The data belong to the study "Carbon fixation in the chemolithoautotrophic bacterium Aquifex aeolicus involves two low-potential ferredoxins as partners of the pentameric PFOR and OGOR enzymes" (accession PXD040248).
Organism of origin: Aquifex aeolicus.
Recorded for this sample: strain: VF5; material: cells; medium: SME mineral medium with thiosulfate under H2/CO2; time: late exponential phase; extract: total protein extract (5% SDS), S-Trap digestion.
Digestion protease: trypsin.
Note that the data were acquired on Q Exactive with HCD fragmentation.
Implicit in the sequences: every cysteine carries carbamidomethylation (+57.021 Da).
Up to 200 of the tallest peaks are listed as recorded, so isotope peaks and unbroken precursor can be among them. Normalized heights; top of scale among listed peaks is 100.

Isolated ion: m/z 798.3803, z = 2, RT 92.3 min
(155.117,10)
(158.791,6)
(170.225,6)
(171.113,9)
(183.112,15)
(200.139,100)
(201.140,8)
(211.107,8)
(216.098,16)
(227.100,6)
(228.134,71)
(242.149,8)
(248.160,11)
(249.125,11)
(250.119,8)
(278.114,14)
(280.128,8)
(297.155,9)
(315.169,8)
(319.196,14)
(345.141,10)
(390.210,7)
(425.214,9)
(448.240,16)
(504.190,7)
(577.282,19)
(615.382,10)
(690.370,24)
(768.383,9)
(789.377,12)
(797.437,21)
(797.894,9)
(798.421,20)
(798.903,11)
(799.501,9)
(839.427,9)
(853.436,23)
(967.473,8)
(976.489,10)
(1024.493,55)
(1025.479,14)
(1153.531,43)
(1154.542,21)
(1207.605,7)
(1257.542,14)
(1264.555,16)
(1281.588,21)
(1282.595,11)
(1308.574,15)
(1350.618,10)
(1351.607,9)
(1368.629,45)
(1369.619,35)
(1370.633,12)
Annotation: 200.14 is a2; 228.13 is b2; 1024.49 is y9; 1368.63 is y12; 1153.53 is y10; 690.37 is y6; 853.44 is y7; 1154.54 is y10 isotope; 1281.59 is y11; 577.28 is y5; 448.24 is y4; 216.10 is internal SQ; 1264.56 is y11-NH3; 319.20 is y3; 278.11 is internal NY; 789.38 is parent-H2O^2+; 248.16 is y2; 1282.60 is y11 isotope; 345.14 is internal SQE; 1350.62 is y12-H2O; 297.16 is b3-H2O; 425.21 is b4-H2O; 967.47 is y8; 211.11 is b2-NH3; 315.17 is b3; 201.14 is a2 isotope; 250.12 is internal NY-CO
Leading candidate: NLSQEGNYLEEATK
How sure: secure, 99%
Could also be: nothing close
Modified residues: none
Formula: C67H106N18O27
Monoisotopic mass: 1594.7475 Da
Error: -0.9 ppm
Taxon: Aquifex aeolicus
Measured neutral mass: 1594.746 Da
Peptide ends: one end was not made by the enzyme
Order not fixed by the main ion series: N1-L2, T13-K14